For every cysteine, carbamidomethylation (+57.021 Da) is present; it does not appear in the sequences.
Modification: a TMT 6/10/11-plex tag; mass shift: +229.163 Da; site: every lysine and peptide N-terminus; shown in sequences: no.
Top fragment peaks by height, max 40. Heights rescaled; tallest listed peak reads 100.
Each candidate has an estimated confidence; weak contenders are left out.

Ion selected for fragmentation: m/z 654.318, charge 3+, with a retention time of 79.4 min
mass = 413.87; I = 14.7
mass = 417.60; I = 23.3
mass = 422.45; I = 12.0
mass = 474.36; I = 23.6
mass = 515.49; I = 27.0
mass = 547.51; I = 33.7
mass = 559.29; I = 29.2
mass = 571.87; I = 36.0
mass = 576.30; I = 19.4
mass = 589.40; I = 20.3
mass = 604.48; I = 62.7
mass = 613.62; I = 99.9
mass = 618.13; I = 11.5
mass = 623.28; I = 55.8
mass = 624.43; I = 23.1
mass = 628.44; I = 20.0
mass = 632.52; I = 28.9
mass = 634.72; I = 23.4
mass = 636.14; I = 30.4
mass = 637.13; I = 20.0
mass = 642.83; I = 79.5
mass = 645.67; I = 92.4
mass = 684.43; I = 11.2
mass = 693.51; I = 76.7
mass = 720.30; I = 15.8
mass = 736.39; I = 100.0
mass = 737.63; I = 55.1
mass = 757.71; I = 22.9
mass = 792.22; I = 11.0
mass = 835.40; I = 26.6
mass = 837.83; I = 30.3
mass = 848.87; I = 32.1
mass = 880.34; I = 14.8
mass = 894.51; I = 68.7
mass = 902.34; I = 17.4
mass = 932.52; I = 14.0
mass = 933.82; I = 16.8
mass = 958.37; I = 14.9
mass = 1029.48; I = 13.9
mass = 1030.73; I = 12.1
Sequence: YVMLPVADQDQCIR plus an aluminium ion in place of three protons (+23.958 Da), site not determined, probability 0.40
Measured neutral mass: 1959.932 Da
Identified fragments: y4 576.30, y6 2+ 422.45, y7 958.37, y8 1029.48, y8 2+ 515.49, y10 2+ 613.62, b3 623.28, b4 736.39, b6 932.52, b10 2+ 693.51, b11 2+ 757.71, b12 2+ 837.83, y4-NH3 559.29, b2-H2O 474.36, b10-H2O 2+ 684.43, b3 M+1 624.43

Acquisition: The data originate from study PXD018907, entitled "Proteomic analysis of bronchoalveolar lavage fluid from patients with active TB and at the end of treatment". Biological source: Homo sapiens. Conditions of this sample: material: bronchoalveolar lavage fluid supernatant; mixed groups: active TB pretreatment and end of treatment in one TMT set; extract: albumin and IgG depleted, C18 StageTip fractionated peptides; fraction: fraction 3. Proteins were digested with trypsin. Data were collected with CID fragmentation on Orbitrap Fusion Lumos. Fragment tolerance: 0.5 m/z.